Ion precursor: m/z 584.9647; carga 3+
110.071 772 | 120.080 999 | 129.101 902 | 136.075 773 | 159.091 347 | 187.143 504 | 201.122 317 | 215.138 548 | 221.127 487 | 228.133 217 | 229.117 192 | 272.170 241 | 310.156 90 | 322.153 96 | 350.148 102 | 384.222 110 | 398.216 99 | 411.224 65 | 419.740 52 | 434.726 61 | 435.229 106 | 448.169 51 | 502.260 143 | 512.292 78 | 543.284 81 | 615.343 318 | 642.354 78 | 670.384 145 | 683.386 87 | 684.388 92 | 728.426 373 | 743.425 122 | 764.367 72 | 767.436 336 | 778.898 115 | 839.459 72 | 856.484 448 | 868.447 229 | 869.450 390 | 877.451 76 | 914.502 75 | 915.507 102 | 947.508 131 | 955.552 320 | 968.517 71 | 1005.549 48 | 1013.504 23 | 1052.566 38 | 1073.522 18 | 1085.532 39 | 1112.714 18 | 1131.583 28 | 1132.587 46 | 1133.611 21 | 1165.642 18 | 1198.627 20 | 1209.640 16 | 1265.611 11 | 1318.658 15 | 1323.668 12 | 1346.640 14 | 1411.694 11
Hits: {"IDIDYQKLHDAFFK": 0.99}
PTMs: none
Theoretical neutral mass: 1751.8883 Da
Share of listed intensity explained: 41%
Bonds covered: 8 of 13
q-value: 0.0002
Source protein: Splicing factor 3B subunit 2 (SF3B2, Q13435)
Residues: 564-577
Species: Homo sapiens
Measured neutral mass: 1751.872 Da
Order taken from the database: I1-D2, D4-Y5, H9-D10, F12-K14
Assignments: 221.127 (y3^2), 512.292 (y4), 764.367 (y6), 877.451 (y7), 1005.549 (y8), 1133.611 (y9), 1411.694 (y11), 229.117 (b2), 129.101 (y1-18), 201.122 (a2), 110.071 (imm(H)), 120.080 (imm(F)), 136.075 (imm(Y))

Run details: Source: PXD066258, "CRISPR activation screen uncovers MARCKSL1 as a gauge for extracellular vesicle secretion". The sample was taken from Homo sapiens. Protease used: trypsin. The fragments were produced by HCD.